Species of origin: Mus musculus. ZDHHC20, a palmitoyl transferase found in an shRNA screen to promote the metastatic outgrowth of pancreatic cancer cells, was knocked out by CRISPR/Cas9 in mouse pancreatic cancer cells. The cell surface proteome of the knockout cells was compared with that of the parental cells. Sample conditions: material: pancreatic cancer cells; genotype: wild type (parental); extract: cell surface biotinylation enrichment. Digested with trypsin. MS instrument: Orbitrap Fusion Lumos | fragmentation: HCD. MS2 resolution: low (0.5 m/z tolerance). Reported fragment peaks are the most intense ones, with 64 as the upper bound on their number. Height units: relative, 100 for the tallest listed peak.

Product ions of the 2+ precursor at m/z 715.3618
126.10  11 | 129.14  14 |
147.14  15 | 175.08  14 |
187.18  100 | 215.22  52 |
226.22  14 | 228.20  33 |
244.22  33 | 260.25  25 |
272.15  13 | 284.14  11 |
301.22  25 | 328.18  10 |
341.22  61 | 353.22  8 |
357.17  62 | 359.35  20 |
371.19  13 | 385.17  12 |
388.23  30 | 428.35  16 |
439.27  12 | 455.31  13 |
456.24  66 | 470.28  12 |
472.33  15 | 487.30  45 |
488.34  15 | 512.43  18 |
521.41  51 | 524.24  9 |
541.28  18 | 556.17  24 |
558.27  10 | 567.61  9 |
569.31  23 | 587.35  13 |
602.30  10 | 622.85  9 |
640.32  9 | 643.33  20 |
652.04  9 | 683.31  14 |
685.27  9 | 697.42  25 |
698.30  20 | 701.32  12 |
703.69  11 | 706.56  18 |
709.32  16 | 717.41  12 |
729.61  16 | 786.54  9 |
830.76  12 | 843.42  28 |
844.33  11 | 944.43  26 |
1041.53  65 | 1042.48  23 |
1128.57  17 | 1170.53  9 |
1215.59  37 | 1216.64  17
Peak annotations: y1 +K at 147.14; y2 +P at 244.22; y3 +P at 341.22; y4 +N at 455.31; y6 +ET at 685.27; y7 +T at 786.54; y8 +G at 843.42; y9 +T at 944.43; y10 +P at 1041.53; y10^2 at 521.41; y11 +S at 1128.57; y12 +S at 1215.59; b2 +TL at 215.22; b6 at 587.35; y1-H2O at 129.14; y2-H2O at 226.22; b3-H2O at 284.14; b4-H2O at 371.19; b6-H2O at 569.31; a2 at 187.18; a8 at 717.41; prec-H2O^2 at 706.56; y8 iso1 at 844.33; y10 iso1 at 1042.48; y12 iso1 at 1216.64
Best match: TLSSPTGTETNPPK
Confidence: 99%
Calculated monoisotopic mass: 1428.7096 Da | Error: -0.4 ppm | Intensity explained: 49% | Backbone bonds with an ion: 11 of 13 | Protein match: Cordon-bleu protein-like 1 (Cobll1, Q3UMF0) | Species: Mus musculus | Neutral mass: 1428.709 Da